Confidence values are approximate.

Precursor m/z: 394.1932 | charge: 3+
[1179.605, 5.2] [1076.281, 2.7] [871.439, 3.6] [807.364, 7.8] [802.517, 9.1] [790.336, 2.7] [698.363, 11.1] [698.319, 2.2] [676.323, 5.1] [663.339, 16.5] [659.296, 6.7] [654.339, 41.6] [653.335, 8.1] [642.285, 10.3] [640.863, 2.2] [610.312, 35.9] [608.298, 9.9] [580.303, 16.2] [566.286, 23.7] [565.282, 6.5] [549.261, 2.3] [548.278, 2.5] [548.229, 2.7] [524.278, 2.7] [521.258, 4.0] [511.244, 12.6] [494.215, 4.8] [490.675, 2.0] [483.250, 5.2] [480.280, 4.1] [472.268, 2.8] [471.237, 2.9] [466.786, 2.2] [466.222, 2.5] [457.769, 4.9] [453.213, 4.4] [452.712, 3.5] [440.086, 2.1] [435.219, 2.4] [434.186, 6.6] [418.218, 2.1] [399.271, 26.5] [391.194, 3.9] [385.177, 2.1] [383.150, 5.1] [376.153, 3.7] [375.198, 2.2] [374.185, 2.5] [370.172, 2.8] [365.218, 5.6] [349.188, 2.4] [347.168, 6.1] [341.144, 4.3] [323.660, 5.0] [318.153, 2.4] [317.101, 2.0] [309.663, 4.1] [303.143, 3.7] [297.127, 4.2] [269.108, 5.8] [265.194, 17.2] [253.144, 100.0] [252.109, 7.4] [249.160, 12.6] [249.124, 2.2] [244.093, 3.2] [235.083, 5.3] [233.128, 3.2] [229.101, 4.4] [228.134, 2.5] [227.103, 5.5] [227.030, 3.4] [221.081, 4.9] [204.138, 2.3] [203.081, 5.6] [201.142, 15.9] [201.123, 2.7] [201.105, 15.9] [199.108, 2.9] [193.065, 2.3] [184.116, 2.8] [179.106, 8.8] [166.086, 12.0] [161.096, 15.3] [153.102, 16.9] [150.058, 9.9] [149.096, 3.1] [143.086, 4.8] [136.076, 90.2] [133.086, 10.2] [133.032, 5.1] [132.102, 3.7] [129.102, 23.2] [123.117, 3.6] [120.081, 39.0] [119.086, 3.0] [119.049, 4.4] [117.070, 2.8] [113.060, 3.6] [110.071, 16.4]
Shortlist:
1. IYPMKNHMF: secure
Calculated mass: 1179.5569 Da | Mass error: +0.7 ppm | Cleavages seen: 7 of 8 | Measured neutral mass: 1179.558 Da
Annotation:
110.071	immonium H
120.081	immonium F
136.076	immonium Y
166.086	y1
249.160	a2
297.127	y2
374.185	internal MKN
383.150	internal NHM
434.186	y3
452.712	y7++
471.237	internal PMKN
511.244	internal MKNH
548.229	y4
608.298	internal PMKNH
659.296	y5-NH3
676.323	y5
790.336	y6-NH3
807.364	y6

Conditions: Source species: Homo sapiens. Sample conditions: material: lung tumor tissue; clinical group: non-small cell lung carcinoma; extract: MHC class I immunoprecipitation (W6/32), eluted peptides. The experiment did not involve protease digestion of the sample. Instrument for these spectra: orbitrap.